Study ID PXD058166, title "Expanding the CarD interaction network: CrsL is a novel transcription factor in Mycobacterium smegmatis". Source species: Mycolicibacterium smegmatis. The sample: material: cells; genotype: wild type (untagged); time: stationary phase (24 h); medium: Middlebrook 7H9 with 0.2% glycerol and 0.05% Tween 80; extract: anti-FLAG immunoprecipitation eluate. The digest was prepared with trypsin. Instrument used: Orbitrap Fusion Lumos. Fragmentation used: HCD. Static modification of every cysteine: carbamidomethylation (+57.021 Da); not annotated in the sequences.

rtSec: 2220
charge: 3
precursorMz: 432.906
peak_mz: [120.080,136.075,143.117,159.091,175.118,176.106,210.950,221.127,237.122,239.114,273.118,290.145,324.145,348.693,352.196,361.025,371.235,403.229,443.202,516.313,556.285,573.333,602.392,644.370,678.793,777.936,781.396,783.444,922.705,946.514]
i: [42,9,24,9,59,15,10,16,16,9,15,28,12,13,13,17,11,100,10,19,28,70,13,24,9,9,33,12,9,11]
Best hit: LTHFGPAGLLDR (confident)
Elemental formula: C59H93N17O16
Calculated mass: 1295.6986 Da
Explained intensity: 68%
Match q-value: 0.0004
Order not fixed by the main ion series: L1-H3, F4-G5
Ion assignments: 120.080 = imm F; 175.118 = y1; 239.114 = TH internal; 273.118 = y2-NH3; 290.145 = y2; 352.196 = b3; 403.229 = y3; 443.202 = THFG internal; 516.313 = y4; 556.285 = b5; 573.333 = y5; 644.370 = y6; 781.396 = b8